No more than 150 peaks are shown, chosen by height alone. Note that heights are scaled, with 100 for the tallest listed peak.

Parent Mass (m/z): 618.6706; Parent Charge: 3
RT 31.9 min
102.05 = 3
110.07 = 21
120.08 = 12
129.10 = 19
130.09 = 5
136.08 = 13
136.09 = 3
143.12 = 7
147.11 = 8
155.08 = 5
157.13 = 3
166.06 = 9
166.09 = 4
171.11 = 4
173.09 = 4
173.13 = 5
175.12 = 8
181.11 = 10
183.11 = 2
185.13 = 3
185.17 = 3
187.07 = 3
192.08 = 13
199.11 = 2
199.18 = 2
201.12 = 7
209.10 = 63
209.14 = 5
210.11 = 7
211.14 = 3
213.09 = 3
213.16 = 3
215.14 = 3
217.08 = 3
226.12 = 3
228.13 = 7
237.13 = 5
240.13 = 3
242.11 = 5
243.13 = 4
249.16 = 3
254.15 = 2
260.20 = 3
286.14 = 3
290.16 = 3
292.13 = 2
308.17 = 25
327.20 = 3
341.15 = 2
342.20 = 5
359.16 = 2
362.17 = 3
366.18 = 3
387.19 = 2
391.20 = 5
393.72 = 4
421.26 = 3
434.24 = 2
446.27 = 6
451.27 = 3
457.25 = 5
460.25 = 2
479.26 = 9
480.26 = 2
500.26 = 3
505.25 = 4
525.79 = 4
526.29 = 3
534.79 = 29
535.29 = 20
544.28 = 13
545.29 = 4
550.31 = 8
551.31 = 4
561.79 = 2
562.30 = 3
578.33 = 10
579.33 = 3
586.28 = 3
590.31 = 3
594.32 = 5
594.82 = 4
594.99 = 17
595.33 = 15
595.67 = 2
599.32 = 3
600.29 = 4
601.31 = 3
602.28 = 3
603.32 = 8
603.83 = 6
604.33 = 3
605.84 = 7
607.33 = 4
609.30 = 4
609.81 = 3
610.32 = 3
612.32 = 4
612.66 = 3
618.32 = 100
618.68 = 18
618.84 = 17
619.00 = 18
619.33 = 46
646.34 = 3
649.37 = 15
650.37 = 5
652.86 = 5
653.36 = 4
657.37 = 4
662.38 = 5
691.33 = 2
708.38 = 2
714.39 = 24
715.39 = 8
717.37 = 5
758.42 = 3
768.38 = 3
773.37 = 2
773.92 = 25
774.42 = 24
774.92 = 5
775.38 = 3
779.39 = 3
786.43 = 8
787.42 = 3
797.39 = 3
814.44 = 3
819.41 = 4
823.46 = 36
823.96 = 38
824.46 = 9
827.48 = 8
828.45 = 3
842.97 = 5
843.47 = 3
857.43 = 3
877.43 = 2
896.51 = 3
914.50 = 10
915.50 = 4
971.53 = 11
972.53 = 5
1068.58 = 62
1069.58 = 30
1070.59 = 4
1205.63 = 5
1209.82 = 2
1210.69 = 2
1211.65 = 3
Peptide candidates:
#1 AHVLEVHPGSLGLSGPQR: secure, 99%
Modified residues: none
Monoisotopic mass: 1852.9908 Da
Explained intensity: 59%
Bonds covered: 15 of 17
Neutral mass: 1852.990 Da
Residues the ladder does not order: G15-Q17
Fragment matches: 102.05: immonium E, 110.07: immonium H, 143.12: internal-LG-CO, 155.08: internal-PG, 171.11: internal-LG, 173.13: internal-SL-CO, 175.12: y1, 181.11: a2, 183.11: internal-SL-H2O, 185.17: internal-VL-CO, 201.12: internal-SL, 209.10: b2, 209.14: internal-HV-CO, 210.11: b2 13C, 213.16: internal-VL, 215.14: internal-LE-CO, 226.12: internal-PQ, 237.13: internal-HV, 242.11: internal-PGS, 243.13: internal-LE, 290.16: b3-H2O, 308.17: b3, 342.20: internal-VLE, 366.18: internal-EVH, 393.72: b7 2+, 421.26: b4, 457.25: y4, 479.26: internal-HVLE, 480.26: internal-HVLE 13C, 525.79: y11-H2O 2+, 526.29: y11-H2O 2+ 13C, 534.79: y11 2+, 535.29: y11 2+ 13C, 544.28: y5, 545.29: y5 13C, 590.31: b12-H2O 2+, 594.32: y12-H2O 2+, 594.82: y12-H2O 2+ 13C, 594.99: y17 3+, 595.33: y17 3+ 13C, 595.67: y17 3+ 13C2, 599.32: b12 2+, 603.32: y12 2+, 603.83: y12 2+ 13C, 604.33: y12 2+ 13C2, 649.37: b6, 650.37: b6 13C, 652.86: y13 2+, 653.36: y13 2+ 13C, 657.37: y6, 708.38: y14-H2O 2+, 714.39: y7, 715.39: y7 13C, 717.37: y14 2+, 773.92: y15 2+, 774.42: y15 2+ 13C, 774.92: y15 2+ 13C2, 786.43: b7, 814.44: y16-H2O 2+, 823.46: y16 2+, 823.96: y16 2+ 13C, 824.46: y16 2+ 13C2, 827.48: y8, 914.50: y9, 915.50: y9 13C, 971.53: y10, 972.53: y10 13C, 1068.58: y11, 1069.58: y11 13C, 1070.59: y11 13C2, 1205.63: y12

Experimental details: The sample: run type: standard. Ions fragmented via HCD. Source: synthetic peptides.